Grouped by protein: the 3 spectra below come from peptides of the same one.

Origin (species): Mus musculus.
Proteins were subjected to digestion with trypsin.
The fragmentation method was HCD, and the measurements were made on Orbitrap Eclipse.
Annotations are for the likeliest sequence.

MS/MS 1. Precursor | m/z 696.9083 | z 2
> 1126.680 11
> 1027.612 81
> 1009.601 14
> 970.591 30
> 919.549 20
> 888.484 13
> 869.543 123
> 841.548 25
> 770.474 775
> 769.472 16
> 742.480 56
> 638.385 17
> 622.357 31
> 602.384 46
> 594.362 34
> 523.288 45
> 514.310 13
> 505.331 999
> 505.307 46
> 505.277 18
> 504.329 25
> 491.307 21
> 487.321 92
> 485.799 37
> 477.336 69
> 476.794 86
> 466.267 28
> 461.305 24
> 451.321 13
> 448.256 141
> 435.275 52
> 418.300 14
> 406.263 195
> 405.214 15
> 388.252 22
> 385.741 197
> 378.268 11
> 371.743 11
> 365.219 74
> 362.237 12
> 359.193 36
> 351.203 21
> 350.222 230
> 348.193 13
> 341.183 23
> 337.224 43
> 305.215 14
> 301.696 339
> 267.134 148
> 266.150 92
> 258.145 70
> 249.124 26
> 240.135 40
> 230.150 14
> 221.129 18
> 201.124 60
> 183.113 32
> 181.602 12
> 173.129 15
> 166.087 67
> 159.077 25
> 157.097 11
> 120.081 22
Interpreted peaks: y1 = 166.087, y2 = 267.134, y9 = 888.484, b1 = 406.263, b2 = 505.331, b3 = 602.384, b5 = 770.474, b6 = 869.543, b7 = 970.591, b8 = 1027.612, b9 = 1126.680, y2-H2O = 249.124, y3-H2O = 348.193, y4-H2O = 405.214, b2-H2O = 487.321, b8-H2O = 1009.601, a1 = 378.268, a2 = 477.336, a5 = 742.480, a6 = 841.548, internal-GV = 157.097, internal-TG = 159.077, internal-VT-CO = 173.129, internal-VT-H2O = 183.113, internal-VT = 201.124, internal-VTG-H2O = 240.135, internal-VTG = 258.145, internal-PPA = 266.150, internal-TGVT = 359.193, internal-VPPA = 365.219, internal-PPAVT = 466.267, internal-PPAVTG = 523.288, immonium F = 120.081, cleaved tag = 305.215
ID: [TMTpro]-TVPPAVTGVTF - near certain

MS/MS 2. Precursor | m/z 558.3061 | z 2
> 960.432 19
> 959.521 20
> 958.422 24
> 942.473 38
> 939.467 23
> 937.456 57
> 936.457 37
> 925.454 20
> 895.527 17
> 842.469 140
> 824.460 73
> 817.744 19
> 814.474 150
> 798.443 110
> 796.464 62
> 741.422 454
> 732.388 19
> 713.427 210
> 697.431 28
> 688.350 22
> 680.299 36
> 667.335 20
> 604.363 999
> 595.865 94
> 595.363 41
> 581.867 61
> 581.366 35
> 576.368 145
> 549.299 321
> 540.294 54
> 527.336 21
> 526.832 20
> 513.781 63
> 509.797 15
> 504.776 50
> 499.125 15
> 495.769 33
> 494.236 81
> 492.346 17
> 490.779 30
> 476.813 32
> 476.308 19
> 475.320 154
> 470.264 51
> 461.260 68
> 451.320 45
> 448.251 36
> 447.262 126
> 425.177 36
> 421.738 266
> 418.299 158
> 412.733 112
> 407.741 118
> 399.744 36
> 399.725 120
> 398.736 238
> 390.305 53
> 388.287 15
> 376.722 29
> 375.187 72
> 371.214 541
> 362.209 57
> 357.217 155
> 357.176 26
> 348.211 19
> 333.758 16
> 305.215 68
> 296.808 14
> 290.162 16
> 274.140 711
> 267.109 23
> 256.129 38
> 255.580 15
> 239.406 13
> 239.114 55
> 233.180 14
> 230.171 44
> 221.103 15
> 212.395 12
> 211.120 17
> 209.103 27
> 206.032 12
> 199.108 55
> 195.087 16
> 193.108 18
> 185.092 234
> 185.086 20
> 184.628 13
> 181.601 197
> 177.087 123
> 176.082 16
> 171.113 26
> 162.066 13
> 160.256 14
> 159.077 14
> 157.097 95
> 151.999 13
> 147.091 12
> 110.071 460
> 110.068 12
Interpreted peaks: y2 = 177.087, y3 = 274.140, y4 = 375.187, b1 = 418.299, b2 = 475.320, b3 = 604.363, b4 = 741.422, b4^2+ = 371.214, b5 = 842.469, b5^2+ = 421.738, b6^2+ = 470.264, b7^2+ = 513.781, y2-H2O = 159.077, y3-H2O = 256.129, y4-H2O = 357.176, y5-H2O = 494.236, y7-H2O = 680.299, b4-H2O^2+ = 362.209, b5-H2O = 824.460, b5-H2O^2+ = 412.733, b6-H2O^2+ = 461.260, b7-H2O^2+ = 504.776, a1 = 390.305, a3 = 576.368, a4 = 713.427, a5 = 814.474, parent-H2O^2+ = 549.299, internal-PS-CO = 157.097, internal-TP-CO = 171.113, internal-PS = 185.092, internal-TP = 199.108, internal-HT-CO = 211.120, internal-HT-H2O = 221.103, internal-HT = 239.114, internal-EH = 267.109, internal-GEHT = 425.177, immonium H = 110.071, cleaved tag = 305.215
ID: [TMTpro]-IGEHTPSA - near certain

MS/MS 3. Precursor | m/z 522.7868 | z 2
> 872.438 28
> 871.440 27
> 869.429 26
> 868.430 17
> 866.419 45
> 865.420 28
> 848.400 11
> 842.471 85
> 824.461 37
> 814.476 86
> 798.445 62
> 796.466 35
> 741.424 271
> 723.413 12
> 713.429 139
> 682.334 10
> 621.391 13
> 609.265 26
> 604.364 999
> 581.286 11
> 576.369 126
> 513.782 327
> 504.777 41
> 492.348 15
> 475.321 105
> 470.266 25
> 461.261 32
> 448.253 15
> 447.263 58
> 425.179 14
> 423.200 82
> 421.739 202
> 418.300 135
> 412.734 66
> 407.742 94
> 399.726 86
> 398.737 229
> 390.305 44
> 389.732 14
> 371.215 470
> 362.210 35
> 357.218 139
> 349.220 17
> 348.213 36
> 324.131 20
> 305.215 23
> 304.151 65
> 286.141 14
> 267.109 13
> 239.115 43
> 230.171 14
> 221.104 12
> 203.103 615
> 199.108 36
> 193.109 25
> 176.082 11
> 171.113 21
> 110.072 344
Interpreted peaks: y2 = 203.103, y3 = 304.151, b1 = 418.300, b2 = 475.321, b3 = 604.364, b4 = 741.424, b4^2+ = 371.215, b5 = 842.471, b5^2+ = 421.739, b6^2+ = 470.266, y3-H2O = 286.141, y4-H2O = 423.200, y6-H2O = 609.265, b4-H2O = 723.413, b4-H2O^2+ = 362.210, b5-H2O = 824.461, b5-H2O^2+ = 412.734, b6-H2O^2+ = 461.261, a1 = 390.305, a3 = 576.369, a4 = 713.429, a5 = 814.476, parent-H2O^2+ = 513.782, internal-TP-CO = 171.113, internal-TP = 199.108, internal-HT-H2O = 221.104, internal-HT = 239.115, internal-EH = 267.109, internal-GEH = 324.131, internal-GEHT = 425.179, immonium H = 110.072, cleaved tag = 305.215
ID: [TMTpro]-IGEHTPS - near certain

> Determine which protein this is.
Fructose-bisphosphate aldolase A (Aldoa, P05064).

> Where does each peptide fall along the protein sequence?
IGEHTPS (154-160), IGEHTPSA (154-161), TVPPAVTGVTF (260-270).

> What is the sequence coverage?
Residues covered: 19; residues in the protein: 364; coverage: 5%.